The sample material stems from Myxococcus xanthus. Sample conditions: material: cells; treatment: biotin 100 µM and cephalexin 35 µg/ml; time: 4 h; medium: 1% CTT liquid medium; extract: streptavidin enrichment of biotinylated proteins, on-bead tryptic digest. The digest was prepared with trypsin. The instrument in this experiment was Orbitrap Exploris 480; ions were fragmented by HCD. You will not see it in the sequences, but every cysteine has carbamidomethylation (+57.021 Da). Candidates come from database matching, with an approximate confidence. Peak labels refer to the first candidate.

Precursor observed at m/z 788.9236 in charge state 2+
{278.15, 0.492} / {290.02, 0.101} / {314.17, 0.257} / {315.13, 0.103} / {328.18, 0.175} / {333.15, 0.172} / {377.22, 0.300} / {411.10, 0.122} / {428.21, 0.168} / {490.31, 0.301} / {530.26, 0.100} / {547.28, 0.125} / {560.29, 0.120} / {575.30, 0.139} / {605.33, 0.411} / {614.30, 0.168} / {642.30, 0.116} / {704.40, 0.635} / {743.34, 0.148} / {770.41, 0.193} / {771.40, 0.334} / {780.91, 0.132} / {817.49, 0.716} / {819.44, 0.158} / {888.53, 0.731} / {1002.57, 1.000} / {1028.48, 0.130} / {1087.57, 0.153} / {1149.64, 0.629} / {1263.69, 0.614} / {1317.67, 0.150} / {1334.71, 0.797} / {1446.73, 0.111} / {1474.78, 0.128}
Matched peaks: 278.15 is y2+; 377.22 is y3+; 490.31 is y4+; 605.33 is y5+; 704.40 is y6+; 817.49 is y7+; 888.53 is y8+; 1002.57 is y9+; 1149.64 is y10+; 1263.69 is y11+; 1334.71 is y12+; 314.17 is b3+; 428.21 is b4+; 1446.73 is y13-NH3+; 743.34 is b7-NH3+; 315.13 is internal EAN; 328.18 is internal LVD; 333.15 is internal ANF
Peptide call: LEANFNALVDLVMK 99%
Mods: none | Formula: C71H117N17O21S | Monoisotopic mass: 1575.8331 Da | Mass error: -0.3 ppm | Backbone bonds with an ion: 11 of 13 | Source protein: Large ribosomal subunit protein uL1 (rplA, Q1D7U6) | Protein positions: 188-201 | Protein's organism: Myxococcus xanthus